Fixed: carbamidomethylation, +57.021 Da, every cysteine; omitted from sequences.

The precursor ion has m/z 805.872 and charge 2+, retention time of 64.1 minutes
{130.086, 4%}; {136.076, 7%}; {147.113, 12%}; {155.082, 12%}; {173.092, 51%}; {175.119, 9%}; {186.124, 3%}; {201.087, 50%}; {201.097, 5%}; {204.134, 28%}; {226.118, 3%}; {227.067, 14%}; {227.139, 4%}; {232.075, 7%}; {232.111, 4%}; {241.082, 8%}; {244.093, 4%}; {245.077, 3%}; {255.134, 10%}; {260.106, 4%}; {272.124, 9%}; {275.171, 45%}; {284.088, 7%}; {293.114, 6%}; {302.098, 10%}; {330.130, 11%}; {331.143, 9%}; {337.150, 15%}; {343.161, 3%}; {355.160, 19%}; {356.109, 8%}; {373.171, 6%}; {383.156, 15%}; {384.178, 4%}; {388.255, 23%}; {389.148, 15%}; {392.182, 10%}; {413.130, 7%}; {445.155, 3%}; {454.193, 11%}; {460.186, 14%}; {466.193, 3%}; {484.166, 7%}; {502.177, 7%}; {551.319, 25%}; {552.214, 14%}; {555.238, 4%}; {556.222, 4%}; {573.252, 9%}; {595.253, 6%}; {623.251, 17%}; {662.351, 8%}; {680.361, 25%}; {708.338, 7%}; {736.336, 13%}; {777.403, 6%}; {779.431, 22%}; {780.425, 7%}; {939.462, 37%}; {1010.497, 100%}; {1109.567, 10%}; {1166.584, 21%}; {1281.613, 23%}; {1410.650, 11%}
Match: AEEDGVACVEYIAGK
Posterior probability: 0.99
Explained intensity: 75%
Cleavages seen: 13 of 14
From protein: dihydrolipoyl dehydrogenase (KK1_025543, A0A151SCV7)
Organism: Cajanus cajan
Neutral mass: 1609.729 Da
Order taken from the database: A1-E2
Annotation: y1 at 147.113; y2 at 204.134; y3 at 275.171; y4 at 388.255; y5 at 551.319; y6 at 680.361; y7 at 779.431; y8 at 939.462; y9 at 1010.497; y10 at 1109.567; y11 at 1166.584; y12 at 1281.613; y13 at 1410.650; b2 at 201.087; b3 at 330.130; b4 at 445.155; b5 at 502.177; y1-NH3 at 130.086; y2-H2O at 186.124; y6-H2O at 662.351; b5-H2O at 484.166; a2 at 173.092; int. ED-H2O at 227.067; int. AC at 232.075; int. CV-CO at 232.111; int. ED at 245.077; int. CV at 260.106; int. DGV at 272.124; int. EDG-H2O at 284.088; int. EY at 293.114; int. EDG at 302.098; int. VAC at 331.143; int. DGVA at 343.161; int. CVE at 389.148; int. VEY at 392.182; int. ACVE at 460.186; int. CVEY at 552.214; Y immonium at 136.076

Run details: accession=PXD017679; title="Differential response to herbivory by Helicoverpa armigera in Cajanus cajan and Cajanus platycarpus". The sample comes from Cajanus cajan. Protein cleavage by trypsin. The spectra were recorded on Q Exactive HF.